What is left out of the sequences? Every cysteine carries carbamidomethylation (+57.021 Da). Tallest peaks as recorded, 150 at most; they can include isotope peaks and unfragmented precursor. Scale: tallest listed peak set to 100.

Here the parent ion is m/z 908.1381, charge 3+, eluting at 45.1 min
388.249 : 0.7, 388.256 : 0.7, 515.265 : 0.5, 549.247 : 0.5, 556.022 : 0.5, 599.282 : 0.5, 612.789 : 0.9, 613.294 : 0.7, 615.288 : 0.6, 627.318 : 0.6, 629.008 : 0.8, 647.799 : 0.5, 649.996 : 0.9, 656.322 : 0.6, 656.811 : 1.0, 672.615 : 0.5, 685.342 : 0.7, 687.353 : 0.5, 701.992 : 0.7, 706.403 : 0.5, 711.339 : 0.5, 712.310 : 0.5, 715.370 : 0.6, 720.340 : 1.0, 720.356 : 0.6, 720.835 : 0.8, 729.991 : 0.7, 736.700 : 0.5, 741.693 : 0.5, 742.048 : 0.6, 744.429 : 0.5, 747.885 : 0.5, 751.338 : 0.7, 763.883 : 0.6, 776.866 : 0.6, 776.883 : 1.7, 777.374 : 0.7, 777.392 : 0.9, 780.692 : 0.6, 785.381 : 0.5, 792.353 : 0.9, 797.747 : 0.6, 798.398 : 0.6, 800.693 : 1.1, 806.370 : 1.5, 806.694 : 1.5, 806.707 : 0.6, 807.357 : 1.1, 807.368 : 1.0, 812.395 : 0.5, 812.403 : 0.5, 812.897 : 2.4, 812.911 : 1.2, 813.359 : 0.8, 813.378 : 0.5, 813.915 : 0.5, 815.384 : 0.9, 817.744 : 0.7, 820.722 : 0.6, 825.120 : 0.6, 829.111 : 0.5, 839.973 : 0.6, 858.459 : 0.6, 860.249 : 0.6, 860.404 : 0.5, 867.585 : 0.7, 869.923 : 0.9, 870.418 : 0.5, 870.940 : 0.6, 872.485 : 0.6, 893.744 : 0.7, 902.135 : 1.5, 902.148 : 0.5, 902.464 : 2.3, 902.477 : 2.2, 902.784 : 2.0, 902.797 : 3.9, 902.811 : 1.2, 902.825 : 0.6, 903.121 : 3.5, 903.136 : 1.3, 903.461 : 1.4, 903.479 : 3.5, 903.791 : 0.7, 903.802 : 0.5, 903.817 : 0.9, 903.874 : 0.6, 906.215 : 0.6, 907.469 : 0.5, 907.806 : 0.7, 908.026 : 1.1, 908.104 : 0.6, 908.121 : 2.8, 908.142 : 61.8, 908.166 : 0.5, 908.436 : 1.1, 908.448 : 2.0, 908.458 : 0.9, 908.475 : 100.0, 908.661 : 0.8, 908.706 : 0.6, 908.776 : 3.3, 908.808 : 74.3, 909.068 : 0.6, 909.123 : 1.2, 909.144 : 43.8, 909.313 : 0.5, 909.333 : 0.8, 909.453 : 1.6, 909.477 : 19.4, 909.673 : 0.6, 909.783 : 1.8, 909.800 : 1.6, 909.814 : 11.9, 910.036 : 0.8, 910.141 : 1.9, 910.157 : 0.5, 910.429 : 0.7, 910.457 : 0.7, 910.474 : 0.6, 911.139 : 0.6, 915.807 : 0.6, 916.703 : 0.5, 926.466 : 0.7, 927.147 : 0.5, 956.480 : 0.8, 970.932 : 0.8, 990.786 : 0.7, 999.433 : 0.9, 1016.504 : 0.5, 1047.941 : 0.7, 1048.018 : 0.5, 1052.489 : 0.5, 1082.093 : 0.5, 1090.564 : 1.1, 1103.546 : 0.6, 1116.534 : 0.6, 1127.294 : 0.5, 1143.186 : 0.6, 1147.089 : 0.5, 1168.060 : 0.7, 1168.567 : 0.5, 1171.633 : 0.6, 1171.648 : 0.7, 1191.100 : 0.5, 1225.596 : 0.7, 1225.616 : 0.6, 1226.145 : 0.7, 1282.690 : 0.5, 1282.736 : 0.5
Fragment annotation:
388.26,y3 +LQK
744.43,y6 +QDL
872.49,y7 +Q
706.40,y12++
1090.56,y18++
956.48,b8
612.79,b10++ +MH
656.32,b11++ +S
720.34,b12++ +Q
776.88,b13++ +L
812.40,b14++ +A
1168.06,b20++
647.80,b11-NH3++
711.34,b12-H2O++
860.40,b15-H2O++
902.14,precursor-H2O+++
908.14,precursor+++
613.29,b10++ M+1
902.46,precursor-H2O+++ M+1
902.48,precursor-H2O+++ M+1
902.80,precursor-H2O+++ M+2
902.81,precursor-H2O+++ M+2
1168.57,b20++ M+1
ID: QITAEREQMHSQLANLQQDLLQK
Match probability: 0.90
Monoisotopic mass: 2721.3868 Da | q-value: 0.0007 | From protein: Chromosome partition protein Smc (NEF87_002809, A0ABY6HSN6) | Organism: Candidatus Lokiarchaeum | Order taken from the database: Q1-E5, R6-Q8, M9-H10, N15-L16, Q18-L20, L21-K23

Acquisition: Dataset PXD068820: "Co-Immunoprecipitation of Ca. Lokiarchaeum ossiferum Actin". Organism(s): Candidatus Lokiarchaeum ossiferum. Conditions of this sample: material: formaldehyde-crosslinked cell lysate; treatment: anti-Lokiactin antibody pull-down; extract: immunoprecipitation, on-bead digest. Proteins were proteolysed with trypsin. Recorded on timsTOF HT.